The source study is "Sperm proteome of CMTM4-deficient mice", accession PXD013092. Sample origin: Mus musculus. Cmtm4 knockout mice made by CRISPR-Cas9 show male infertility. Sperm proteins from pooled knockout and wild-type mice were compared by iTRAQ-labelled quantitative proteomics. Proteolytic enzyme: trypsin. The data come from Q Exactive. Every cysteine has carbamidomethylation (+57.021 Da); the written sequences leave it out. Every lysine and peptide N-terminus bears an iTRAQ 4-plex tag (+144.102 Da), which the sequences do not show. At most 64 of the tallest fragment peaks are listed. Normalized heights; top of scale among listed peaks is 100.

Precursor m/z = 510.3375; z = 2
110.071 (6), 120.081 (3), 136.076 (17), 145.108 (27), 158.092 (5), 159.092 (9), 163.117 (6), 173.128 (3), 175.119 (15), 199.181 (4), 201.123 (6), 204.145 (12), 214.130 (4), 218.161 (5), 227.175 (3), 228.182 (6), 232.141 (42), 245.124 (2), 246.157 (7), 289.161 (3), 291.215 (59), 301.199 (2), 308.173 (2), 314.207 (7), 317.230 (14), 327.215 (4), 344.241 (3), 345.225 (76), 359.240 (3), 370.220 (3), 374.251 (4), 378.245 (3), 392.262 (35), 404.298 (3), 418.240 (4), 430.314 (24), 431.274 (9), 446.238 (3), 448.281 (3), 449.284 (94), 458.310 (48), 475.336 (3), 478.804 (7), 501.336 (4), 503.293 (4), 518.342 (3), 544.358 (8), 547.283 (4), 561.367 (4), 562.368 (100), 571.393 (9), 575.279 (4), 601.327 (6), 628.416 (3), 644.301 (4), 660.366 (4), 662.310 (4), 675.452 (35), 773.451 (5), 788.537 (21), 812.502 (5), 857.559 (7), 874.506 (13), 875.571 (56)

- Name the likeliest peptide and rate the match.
  SLILGTK
Est. probability: 0.98

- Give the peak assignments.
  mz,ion
145.11,intact tag
199.18,int(LI-CO)
204.15,a1
227.18,int(LI)
232.14,b1
291.22,y1
317.23,a2
327.22,b2-H2O
345.23,b2
374.25,y2-H2O
392.26,y2
430.31,a3
431.27,y3-H2O
449.28,y3
458.31,b3
501.34,parent-H2O++
544.36,y4-H2O
562.37,y4
571.39,b4
628.42,b5
675.45,y5
788.54,y6